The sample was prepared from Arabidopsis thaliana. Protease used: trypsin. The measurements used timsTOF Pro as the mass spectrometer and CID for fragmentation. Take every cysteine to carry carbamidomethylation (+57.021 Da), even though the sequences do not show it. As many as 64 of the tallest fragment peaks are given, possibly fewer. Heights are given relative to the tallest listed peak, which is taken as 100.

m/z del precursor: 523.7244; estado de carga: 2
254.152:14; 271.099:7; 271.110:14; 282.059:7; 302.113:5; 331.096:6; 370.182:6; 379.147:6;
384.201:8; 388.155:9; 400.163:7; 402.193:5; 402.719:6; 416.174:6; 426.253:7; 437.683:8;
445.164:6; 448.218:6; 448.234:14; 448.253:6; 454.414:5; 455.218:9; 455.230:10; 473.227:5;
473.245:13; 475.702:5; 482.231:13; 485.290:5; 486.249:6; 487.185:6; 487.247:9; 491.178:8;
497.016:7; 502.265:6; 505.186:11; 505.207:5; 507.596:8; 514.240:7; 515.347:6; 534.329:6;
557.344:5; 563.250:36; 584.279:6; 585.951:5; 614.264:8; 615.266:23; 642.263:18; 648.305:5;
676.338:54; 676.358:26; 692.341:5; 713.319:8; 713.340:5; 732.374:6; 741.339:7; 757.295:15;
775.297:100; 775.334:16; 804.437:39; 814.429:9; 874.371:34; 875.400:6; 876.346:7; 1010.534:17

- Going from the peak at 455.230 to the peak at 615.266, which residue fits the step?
  The distance between the peaks is 160.036, which fits the residue mass of cysteine (C) with carbamidomethylation, 160.031.

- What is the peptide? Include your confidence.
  {"ATVCCALHD": "99%"}

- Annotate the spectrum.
    271.099 y2
  455.230 y4
  615.266 y5
  775.297 y6
  388.155 y6^2+
  874.371 y7
  437.683 y7^2+
  757.295 y6-H2O
  379.147 y6-H2O^2+
  254.152 b3-H2O
  491.178 VCCA internal

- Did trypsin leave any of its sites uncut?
  It has none.

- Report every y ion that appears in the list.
  y2, y4, y5, y6 and y7.